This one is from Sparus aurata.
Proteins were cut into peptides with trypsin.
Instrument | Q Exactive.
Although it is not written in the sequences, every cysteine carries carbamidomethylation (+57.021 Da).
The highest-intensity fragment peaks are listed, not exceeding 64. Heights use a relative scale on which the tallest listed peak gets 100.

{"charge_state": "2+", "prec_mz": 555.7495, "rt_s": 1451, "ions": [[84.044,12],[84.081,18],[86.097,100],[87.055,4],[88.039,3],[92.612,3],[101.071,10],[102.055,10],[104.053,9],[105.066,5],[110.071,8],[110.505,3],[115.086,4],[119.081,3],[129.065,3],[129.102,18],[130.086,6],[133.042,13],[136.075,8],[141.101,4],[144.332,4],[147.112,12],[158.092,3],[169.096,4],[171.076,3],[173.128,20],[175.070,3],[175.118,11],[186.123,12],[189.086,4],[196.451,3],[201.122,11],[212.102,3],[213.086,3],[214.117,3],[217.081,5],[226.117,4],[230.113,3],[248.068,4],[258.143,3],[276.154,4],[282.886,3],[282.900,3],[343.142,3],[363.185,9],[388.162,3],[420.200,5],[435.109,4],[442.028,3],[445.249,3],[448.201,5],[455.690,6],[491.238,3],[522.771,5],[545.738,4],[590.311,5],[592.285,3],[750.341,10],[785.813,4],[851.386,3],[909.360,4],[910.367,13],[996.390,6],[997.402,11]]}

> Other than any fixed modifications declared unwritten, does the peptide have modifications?
No, there is none to report.

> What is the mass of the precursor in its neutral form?
Neutral mass = 2 × (m/z − 1.00728) = 1109.484 Da.

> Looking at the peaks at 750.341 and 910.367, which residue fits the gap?
The gap equals 160.026 and corresponds to cysteine (C) with carbamidomethylation, which has a residue mass of 160.031.

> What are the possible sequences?
LSCCNLSEK
Certainty: 99%

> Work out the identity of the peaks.
84.04 is imm. E-H2O; 84.08 is imm. K-NH3; 86.10 is imm. L/I; 87.06 is imm. N; 102.06 is imm. E; 129.10 is y1-H2O; 130.09 is y1-NH3; 133.04 is imm. C(cam); 147.11 is y1; 173.13 is a2; 189.09 is int(SE-CO); 201.12 is b2; 217.08 is int(SE); 248.07 is int(SC); 258.14 is y2-H2O; 276.15 is y2; 343.14 is b3-H2O; 363.19 is y3; 388.16 is int(CNL); 435.11 is int(CCN); 455.69 is y7²⁺; 590.31 is y5; 750.34 is y6; 910.37 is y7; 997.40 is y8

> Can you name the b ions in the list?
b2.

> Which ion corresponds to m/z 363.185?
The ion at m/z 363.185 is y3, corresponding to the last 3 residues (SEK), charge 1+.